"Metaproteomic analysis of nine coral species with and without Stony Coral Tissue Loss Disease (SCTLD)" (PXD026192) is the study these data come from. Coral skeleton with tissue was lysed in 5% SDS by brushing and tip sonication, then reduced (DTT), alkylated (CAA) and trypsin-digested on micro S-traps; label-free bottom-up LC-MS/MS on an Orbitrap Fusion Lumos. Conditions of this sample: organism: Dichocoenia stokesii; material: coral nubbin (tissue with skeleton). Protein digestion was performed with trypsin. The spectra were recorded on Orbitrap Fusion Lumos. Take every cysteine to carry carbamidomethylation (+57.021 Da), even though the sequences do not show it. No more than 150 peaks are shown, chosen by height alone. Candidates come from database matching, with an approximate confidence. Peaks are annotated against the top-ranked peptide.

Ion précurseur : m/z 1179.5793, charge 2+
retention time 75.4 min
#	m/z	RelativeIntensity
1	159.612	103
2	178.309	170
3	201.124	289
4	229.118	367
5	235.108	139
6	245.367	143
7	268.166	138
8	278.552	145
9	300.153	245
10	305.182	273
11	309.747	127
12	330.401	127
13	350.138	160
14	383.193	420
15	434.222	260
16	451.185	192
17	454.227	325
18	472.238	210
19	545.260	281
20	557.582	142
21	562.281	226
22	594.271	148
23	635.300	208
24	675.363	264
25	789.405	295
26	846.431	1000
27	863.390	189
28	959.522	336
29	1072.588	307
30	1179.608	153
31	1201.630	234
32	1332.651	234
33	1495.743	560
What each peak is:
305.182 → y3
434.222 → y4
562.281 → y5
675.363 → y6
789.405 → y7
846.431 → y8
959.522 → y9
1072.588 → y10
1201.630 → y11
1495.743 → y13
229.118 → b2
300.153 → b3
472.238 → b5
635.300 → b6
545.260 → y5-NH3
383.193 → b4-H2O
454.227 → b5-H2O
201.124 → a2
235.108 → internal AY
Peptide matches:
1. DLATAYDIYMELIGNLQEGTK [99%]
Molecular formula: C104H164N24O36S
Calculated monoisotopic mass: 2357.1461 Da
Mass error: -0.9 ppm
Share of listed intensity explained: 74%
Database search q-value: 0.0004
Neutral mass: 2357.144 Da
Stretches of unproven order: D1-L2, T4-A5, D7-I8, Y9-M10, G19-K21